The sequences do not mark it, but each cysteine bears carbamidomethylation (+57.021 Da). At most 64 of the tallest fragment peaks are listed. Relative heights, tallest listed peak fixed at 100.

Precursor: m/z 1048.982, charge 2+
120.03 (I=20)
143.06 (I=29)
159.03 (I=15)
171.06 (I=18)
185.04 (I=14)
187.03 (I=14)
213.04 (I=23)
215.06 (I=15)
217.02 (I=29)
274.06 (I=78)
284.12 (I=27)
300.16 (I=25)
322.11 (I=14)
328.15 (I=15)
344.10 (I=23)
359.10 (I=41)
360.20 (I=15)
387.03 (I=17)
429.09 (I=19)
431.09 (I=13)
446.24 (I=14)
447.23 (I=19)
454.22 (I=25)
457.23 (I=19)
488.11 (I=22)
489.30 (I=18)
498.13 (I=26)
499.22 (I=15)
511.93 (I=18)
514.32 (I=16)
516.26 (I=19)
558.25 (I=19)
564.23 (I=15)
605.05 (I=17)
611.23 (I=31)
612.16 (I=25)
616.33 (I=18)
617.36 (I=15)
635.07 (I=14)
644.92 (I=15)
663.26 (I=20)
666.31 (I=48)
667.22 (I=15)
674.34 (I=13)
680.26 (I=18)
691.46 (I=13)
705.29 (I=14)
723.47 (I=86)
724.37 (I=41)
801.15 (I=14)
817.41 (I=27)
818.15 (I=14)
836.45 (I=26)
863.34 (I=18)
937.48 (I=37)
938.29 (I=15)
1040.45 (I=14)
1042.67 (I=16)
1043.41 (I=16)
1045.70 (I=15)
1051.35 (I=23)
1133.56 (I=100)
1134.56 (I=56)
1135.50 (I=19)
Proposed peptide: VDPDMLTWVDSNLPDDEK(+8)
Confidence: 65%
Close rivals: none
Fragment matches:
120.03 (I=20) n/a
143.06 (I=29) n/a
159.03 (I=15) Imm-W
171.06 (I=18) n/a
185.04 (I=14) n/a
187.03 (I=14) a2
213.04 (I=23) n/a
215.06 (I=15) b2
217.02 (I=29) n/a
274.06 (I=78) n/a
284.12 (I=27) y2 or a3
300.16 (I=25) n/a
322.11 (I=14) n/a
328.15 (I=15) n/a
344.10 (I=23) n/a
359.10 (I=41) n/a
360.20 (I=15) n/a
387.03 (I=17) n/a
429.09 (I=19) n/a
431.09 (I=13) n/a
446.24 (I=14) n/a
447.23 (I=19) n/a
454.22 (I=25) n/a
457.23 (I=19) n/a
488.11 (I=22) n/a
489.30 (I=18) n/a
498.13 (I=26) n/a
499.22 (I=15) n/a
511.93 (I=18) n/a
514.32 (I=16) y4
516.26 (I=19) n/a
558.25 (I=19) b5
564.23 (I=15) n/a
605.05 (I=17) n/a
611.23 (I=31) y5
612.16 (I=25) n/a
616.33 (I=18) n/a
617.36 (I=15) n/a
635.07 (I=14) n/a
644.92 (I=15) n/a
663.26 (I=20) y11 2+
666.31 (I=48) n/a
667.22 (I=15) n/a
674.34 (I=13) n/a
680.26 (I=18) n/a
691.46 (I=13) n/a
705.29 (I=14) n/a
723.47 (I=86) n/a
724.37 (I=41) n/a
801.15 (I=14) n/a
817.41 (I=27) n/a
818.15 (I=14) n/a
836.45 (I=26) n/a
863.34 (I=18) n/a
937.48 (I=37) n/a
938.29 (I=15) n/a
1040.45 (I=14) y9
1042.67 (I=16) n/a
1043.41 (I=16) n/a
1045.70 (I=15) n/a
1051.35 (I=23) n/a
1133.56 (I=100) n/a
1134.56 (I=56) n/a
1135.50 (I=19) n/a

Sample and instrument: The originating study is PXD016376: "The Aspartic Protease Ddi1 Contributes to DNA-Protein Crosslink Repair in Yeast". The sample derives from Saccharomyces cerevisiae. The protein sample was treated with trypsin for digestion. The mass spectrometer used was Orbitrap Fusion, with HCD as the fragmentation method. Fragment tolerance: 0.5 m/z.